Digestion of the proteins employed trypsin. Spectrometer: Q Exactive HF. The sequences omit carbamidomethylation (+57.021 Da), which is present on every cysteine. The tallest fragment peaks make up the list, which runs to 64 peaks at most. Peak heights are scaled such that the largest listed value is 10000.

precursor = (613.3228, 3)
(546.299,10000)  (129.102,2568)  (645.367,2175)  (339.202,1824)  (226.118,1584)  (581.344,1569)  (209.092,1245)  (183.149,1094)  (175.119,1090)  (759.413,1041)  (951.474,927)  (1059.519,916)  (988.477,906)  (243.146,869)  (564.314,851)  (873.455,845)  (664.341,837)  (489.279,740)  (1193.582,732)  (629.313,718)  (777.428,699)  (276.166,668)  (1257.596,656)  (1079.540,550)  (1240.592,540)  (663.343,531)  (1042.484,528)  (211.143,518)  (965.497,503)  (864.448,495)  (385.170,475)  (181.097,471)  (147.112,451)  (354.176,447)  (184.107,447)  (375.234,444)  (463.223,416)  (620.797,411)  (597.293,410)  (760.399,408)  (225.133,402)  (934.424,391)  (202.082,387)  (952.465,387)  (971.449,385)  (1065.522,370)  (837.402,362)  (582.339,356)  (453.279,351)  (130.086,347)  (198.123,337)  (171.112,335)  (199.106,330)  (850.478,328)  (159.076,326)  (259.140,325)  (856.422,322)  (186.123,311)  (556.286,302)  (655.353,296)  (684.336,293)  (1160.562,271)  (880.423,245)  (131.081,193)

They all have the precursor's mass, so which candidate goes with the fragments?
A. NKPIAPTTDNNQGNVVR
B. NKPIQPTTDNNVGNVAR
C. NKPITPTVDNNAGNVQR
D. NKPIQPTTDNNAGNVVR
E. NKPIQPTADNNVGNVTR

E: NKPIQPTADNNVGNVTR. Matching the b and y ions to the spectrum gives 3 for A, 8 for B, 3 for C, 8 for D and 21 for E.

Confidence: 95%
Fragment assignments:
- 546.299: y5
- 645.367: y6
- 339.202: int(PIQ)
- 226.118: b2-NH3
- 581.344: b5
- 183.149: int(PI-CO)
- 175.119: y1
- 759.413: y7
- 1059.519: y10
- 988.477: y9
- 243.146: b2
- 564.314: b5-NH3
- 873.455: y8
- 489.279: y4
- 1193.582: b11
- 629.313: y12^2+
- 276.166: y2
- 1257.596: y12
- 1079.540: b10
- 1240.592: y12-NH3
- 1042.484: y10-NH3
- 211.143: int(PI)
- 965.497: b9
- 385.170: int(PTAD)
- 181.097: int(PT-H2O)
- 375.234: y3
- 620.797: y12-NH3^2+
- 597.293: b11^2+
- 225.133: b2-H2O
- 971.449: y9-NH3
- 453.279: b4
- 171.112: int(PT-CO)
- 199.106: int(PT)
- 850.478: b8
- 259.140: y2-NH3
- 856.422: y8-NH3
- 684.336: y13-H2O^2+
- 1160.562: y11